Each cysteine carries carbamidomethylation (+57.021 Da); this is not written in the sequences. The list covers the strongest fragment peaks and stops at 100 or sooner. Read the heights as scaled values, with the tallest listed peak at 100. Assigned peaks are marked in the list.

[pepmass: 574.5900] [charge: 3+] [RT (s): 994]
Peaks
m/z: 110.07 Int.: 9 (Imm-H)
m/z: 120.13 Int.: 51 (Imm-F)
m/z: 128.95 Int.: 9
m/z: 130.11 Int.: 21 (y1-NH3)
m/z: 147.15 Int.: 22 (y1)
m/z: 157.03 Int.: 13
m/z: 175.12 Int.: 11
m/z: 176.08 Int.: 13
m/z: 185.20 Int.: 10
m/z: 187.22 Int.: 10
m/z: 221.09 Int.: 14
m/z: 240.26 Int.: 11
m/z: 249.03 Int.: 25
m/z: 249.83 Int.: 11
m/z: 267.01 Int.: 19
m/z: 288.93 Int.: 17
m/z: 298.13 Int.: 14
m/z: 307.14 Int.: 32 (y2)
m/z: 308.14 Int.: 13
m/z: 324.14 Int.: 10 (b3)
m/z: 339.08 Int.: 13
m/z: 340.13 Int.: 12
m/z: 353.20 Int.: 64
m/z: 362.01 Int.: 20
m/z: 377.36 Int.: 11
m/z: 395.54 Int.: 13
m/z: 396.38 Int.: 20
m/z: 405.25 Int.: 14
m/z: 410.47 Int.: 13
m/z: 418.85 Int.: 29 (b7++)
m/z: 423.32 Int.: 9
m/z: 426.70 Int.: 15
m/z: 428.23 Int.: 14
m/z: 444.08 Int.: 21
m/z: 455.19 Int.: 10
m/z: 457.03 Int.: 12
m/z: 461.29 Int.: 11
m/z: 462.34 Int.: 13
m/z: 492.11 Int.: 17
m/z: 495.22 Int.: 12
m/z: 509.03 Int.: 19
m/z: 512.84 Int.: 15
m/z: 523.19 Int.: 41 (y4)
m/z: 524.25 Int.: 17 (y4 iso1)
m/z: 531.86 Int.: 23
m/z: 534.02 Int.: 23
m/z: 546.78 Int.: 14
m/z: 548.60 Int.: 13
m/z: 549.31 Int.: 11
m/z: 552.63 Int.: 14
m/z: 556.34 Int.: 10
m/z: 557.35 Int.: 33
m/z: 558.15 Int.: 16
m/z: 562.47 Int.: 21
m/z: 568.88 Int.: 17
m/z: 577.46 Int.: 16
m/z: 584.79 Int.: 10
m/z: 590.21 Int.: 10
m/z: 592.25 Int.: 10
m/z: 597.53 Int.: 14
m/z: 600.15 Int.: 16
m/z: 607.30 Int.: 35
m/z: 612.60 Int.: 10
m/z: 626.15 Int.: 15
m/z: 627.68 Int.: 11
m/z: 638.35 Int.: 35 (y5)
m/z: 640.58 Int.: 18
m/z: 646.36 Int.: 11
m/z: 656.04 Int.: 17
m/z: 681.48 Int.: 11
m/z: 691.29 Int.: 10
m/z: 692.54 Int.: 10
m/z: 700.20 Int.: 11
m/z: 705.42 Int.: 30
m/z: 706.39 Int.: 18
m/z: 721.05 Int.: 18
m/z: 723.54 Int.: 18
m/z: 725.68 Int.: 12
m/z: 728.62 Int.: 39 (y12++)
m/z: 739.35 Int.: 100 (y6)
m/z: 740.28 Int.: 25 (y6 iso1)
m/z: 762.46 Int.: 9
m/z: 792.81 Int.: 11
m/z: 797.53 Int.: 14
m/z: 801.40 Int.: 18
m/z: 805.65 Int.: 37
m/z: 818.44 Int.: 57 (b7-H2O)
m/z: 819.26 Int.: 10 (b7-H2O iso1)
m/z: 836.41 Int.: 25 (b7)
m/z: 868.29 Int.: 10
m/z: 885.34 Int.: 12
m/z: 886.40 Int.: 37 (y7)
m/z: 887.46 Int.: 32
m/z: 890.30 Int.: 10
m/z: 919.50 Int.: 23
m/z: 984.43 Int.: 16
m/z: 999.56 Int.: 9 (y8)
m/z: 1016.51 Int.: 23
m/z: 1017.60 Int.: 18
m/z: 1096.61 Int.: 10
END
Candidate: EHGRNELFTDSECK
Est. probability: 0.99
Also possible: none
Modifications: only the fixed ones
Elemental formula: C70H108N22O27S
Precursor error: +0.4 ppm
Cleavages seen: 9 of 13
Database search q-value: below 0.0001
Species: Homo sapiens
Observed mass: 1720.748 Da
Order taken from the database: E1-H2, R4-E6, S11-E12

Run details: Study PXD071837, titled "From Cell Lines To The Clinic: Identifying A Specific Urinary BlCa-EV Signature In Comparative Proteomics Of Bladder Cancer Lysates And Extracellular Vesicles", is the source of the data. Organism: Homo sapiens. Proteolysis was carried out with trypsin. Acquired on Orbitrap Eclipse with HCD. Expect fragment mass errors of up to 0.5 m/z.